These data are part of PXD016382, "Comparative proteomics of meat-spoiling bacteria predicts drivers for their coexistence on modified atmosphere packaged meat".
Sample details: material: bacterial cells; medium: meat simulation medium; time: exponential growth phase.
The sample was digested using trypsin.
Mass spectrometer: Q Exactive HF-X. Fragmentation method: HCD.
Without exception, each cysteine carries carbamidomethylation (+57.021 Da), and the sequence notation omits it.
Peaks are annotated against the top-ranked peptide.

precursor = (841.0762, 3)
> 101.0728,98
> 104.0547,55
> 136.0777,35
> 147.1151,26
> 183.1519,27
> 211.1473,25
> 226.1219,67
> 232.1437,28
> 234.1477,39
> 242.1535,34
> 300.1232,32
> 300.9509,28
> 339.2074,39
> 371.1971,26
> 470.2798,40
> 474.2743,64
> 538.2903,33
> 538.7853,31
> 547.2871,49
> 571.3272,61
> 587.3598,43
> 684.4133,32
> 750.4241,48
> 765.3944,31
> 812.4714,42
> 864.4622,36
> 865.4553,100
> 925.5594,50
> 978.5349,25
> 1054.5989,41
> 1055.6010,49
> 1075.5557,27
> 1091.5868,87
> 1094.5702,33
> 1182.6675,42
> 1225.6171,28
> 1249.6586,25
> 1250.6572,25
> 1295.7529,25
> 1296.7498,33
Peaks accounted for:
y2: 232.1437
y4: 474.2743
y5: 587.3598
y6: 750.4241
y7: 865.4553
y8: 978.5349
b3-H2O: 300.1232
imm(Y): 136.0777
Call: DTTFDWKLEYDEIDYIIEGR
How sure: 0.90
PTMs: none; Intensity explained: 23%; Order taken from the database: D1-E12, I17-E18, G19-R20